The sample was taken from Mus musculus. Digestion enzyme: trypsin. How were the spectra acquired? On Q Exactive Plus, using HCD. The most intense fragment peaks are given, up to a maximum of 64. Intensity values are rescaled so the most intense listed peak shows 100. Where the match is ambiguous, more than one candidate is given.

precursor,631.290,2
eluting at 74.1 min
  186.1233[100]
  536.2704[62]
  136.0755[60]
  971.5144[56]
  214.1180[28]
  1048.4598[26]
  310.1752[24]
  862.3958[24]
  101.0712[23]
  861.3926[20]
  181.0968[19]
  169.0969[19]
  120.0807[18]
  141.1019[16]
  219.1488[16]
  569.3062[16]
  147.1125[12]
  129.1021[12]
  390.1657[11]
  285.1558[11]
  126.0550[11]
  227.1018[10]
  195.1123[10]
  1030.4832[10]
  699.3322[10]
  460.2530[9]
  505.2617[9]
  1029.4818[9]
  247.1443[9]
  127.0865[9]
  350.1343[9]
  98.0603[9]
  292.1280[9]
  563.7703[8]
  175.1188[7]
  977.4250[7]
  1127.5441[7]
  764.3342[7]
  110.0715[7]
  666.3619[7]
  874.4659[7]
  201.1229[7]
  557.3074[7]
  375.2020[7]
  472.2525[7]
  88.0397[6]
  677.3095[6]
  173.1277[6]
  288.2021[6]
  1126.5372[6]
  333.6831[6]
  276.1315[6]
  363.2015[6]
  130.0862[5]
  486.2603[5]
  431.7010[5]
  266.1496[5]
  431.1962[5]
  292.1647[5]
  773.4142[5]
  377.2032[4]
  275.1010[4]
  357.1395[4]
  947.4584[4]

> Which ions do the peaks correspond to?
147.1125 (y1 +K); 310.1752 (y2 +Y); 536.2704 (y4 +PE); 699.3322 (y5 +Y); 862.3958 (y6 +Y); 431.7010 (y6^2+); 977.4250 (y7 +D); 1048.4598 (y8 +A); 214.1180 (b2 +NV); 285.1558 (b3 +A); 129.1021 (y1-H2O); 130.0862 (y1-NH3); 292.1647 (y2-H2O); 186.1233 (a2); 227.1018 (internal PE); 350.1343 (internal ADY); 390.1657 (internal YPE); 88.0397 (imm. D); 136.0755 (imm. Y)

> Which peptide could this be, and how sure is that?
NVADYYPEYK (confidence 0.99)

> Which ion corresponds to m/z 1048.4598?
m/z 1048.4598, ion y8, the last 8 residues (ADYYPEYK), charge 1+.

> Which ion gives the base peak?
That peak, m/z 186.1233, is a2: the first 2 residues (NV), charge 1+, minus CO.

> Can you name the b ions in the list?
b2 and b3.